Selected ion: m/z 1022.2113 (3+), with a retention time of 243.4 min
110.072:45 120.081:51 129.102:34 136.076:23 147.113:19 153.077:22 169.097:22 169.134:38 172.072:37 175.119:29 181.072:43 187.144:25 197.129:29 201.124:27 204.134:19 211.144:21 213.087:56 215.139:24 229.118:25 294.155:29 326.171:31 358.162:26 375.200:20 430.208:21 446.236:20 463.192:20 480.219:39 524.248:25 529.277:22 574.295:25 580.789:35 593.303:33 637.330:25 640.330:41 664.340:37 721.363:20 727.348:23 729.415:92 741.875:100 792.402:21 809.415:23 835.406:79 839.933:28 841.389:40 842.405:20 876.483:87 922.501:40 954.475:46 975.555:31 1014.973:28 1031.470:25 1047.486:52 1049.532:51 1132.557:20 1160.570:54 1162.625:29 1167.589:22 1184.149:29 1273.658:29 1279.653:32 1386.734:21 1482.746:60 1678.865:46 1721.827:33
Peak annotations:
| m/z | ion |
|---|---|
| 147.11 | y1+ +K |
| 727.35 | y8+ |
| 841.39 | y9+ +N |
| 954.48 | y10+ +I |
| 1167.59 | y12+ +NV |
| 1482.75 | y15+ +PAF |
| 741.88 | y15++ |
| 1678.87 | y17+ +PV |
| 839.93 | y17++ |
| 181.07 | b1+ +[Carbamyl]-H |
| 294.16 | b2+ +I |
| 480.22 | b4+ +AD |
| 593.30 | b5+ +L |
| 664.34 | b6+ +A |
| 721.36 | b7+ +G |
| 835.41 | b8+ +N |
| 1047.49 | b10+ +PD |
| 524.25 | b10++ |
| 1160.57 | b11+ +L |
| 580.79 | b11++ |
| 1273.66 | b12+ +I |
| 637.33 | b12++ |
| 1386.73 | b13+ +L |
| 129.10 | y1-H2O+ |
| 153.08 | a1+ |
| 169.10 | internal-PA |
| 169.13 | internal-PV-CO |
| 172.07 | internal-GN |
| 197.13 | internal-PV |
| 201.12 | internal-DL-CO |
| 211.14 | internal-LP |
| 213.09 | internal-PD |
| 229.12 | internal-DL |
| 326.17 | internal-PDL |
| 430.21 | internal-PAFN |
| 529.28 | internal-PAFNV |
| 110.07 | immonium H |
| 120.08 | immonium F |
Likeliest peptide: [Carbamyl]-HIADLAGNPDLILPVPAFNVINGGSHAGNK
Assignment confidence: 99%
Molecular formula: C136H214N40O41
Error: +7.5 ppm
Explained intensity: 63%
Protein's organism: Homo sapiens

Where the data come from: Derived from Homo sapiens. Recorded for this sample: material: cell line; strain: KURAMOCHI. Digestion enzyme: trypsin. Which fragmentation method? HCD.